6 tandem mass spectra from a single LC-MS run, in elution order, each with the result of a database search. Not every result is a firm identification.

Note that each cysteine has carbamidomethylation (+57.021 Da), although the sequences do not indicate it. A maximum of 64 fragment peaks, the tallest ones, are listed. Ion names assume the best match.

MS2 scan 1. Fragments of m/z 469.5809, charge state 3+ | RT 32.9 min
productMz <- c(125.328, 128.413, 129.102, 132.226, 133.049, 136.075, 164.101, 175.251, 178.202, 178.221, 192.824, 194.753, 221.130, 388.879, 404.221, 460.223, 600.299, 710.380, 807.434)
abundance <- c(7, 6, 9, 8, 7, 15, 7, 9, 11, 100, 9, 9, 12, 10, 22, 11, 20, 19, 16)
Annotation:
404.22: y6^2
600.30: b5
710.38: y5
807.43: y6
136.08: Y immonium
129.10: y1-H2O
First choice: KNEEVPGYTK[+114.0429]K
Probability: 0.55
Other candidates: KNEEVPGYTKK[+114.0429] 0.05; other 0.40
The peaks do not settle the modification site.

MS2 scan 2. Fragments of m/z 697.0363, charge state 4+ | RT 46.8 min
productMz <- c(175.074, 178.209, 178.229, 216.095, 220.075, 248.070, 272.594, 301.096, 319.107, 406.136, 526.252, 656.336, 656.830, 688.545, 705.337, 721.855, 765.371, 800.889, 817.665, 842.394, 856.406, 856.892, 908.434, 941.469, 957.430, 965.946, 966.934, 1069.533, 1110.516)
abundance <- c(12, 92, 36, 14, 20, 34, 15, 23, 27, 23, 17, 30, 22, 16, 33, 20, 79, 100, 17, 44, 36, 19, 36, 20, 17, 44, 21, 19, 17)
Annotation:
800.89: y12^2
765.37: y11^2
965.95: y15^2
842.39: y6
908.43: y14^2
856.41: y13-NH3^2
248.07: b2
705.34: y5
656.34: y9^2
319.11: b3
406.14: b4
301.10: b3-H2O
721.86: y10^2
941.47: y7
220.08: a2
957.43: y15-NH3^2
First choice: CSASCCEDSQASMK[+114.0429]QVHQCIER
Probability: 0.99
Other candidates: none close
Matched intensity: 65%; From protein: Protein FAM136A (FAM136A, Q96C01); Location: 35-56

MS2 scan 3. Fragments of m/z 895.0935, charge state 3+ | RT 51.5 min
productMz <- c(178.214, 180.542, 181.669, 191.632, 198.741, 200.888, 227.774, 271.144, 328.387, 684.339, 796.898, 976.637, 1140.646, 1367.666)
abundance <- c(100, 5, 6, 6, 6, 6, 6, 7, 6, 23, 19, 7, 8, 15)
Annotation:
684.34: y14^2
796.90: y17^2
1367.67: y14
First choice: ALASGTEASSTDPGAPGGPGGAEGPMAK[+114.0429]K
Probability: 0.50
Other candidates: ALASGTEASSTDPGAPGGPGGAEGPMAKK[+114.0429] 0.10; other 0.40
The peaks do not settle the modification site.

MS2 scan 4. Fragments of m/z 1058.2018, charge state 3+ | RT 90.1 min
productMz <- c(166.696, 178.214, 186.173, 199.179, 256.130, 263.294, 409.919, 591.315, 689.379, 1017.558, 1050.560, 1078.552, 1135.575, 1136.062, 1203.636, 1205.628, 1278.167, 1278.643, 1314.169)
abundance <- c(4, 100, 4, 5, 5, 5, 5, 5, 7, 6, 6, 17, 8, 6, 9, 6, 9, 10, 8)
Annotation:
1078.55: y17^2
1278.17: y21^2
1203.64: y10
1135.58: y18^2
689.38: y6
1017.56: y9
256.13: b3-H2O
First choice: SSVCLATALNPIEQDQK[+114.0429]WQSITENVVK
Probability: 0.60
Other candidates: other 0.40

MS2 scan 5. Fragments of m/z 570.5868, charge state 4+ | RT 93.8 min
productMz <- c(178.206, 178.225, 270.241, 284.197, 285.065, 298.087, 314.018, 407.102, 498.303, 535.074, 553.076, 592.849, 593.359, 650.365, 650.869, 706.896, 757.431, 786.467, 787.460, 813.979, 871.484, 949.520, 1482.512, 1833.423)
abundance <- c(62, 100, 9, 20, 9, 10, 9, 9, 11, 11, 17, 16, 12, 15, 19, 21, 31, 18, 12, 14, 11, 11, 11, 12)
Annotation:
757.43: y12^2
706.90: y11^2
284.20: b3
650.87: y10^2+i
786.47: y6
592.85: y9^2
650.37: y10^2
813.98: y13^2
First choice: LGLVGVNLTLDGVK[+114.0429]SWLKPR
Probability: 0.90
Other candidates: none close
Matched intensity: 33%; From protein: ATP-citrate synthase (ACLY, P53396); Location: 69-88

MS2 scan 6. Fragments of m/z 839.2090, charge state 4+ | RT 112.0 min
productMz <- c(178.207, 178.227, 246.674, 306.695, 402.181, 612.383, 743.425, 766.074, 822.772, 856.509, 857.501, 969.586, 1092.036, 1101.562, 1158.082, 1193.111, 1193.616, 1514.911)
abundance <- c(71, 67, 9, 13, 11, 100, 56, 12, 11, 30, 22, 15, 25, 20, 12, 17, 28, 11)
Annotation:
612.38: y5
743.43: y6
856.51: y7
1193.62: b20^2+i
1193.11: b20^2
969.59: y8
306.70: y5^2
402.18: b3
First choice: CLQTLLDTK[+114.0429]FVHFIDAPSLALIMPIVQR
Probability: 0.60
Other candidates: other 0.40

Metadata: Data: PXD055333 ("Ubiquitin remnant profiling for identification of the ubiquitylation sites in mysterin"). The sample derives from Homo sapiens. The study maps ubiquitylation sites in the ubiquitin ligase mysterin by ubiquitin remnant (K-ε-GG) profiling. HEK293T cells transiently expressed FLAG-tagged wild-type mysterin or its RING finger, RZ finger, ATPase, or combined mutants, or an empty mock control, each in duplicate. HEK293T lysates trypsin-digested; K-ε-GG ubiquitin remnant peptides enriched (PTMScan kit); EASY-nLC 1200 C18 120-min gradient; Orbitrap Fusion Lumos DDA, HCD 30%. Experimental condition: strain: HEK293T; material: cells; genotype: mysterin RING finger mutant (H4014N) overexpression; extract: K-ε-GG ubiquitin remnant peptide enrichment. For digestion, trypsin was used. Acquisition: HCD on Orbitrap Fusion Lumos.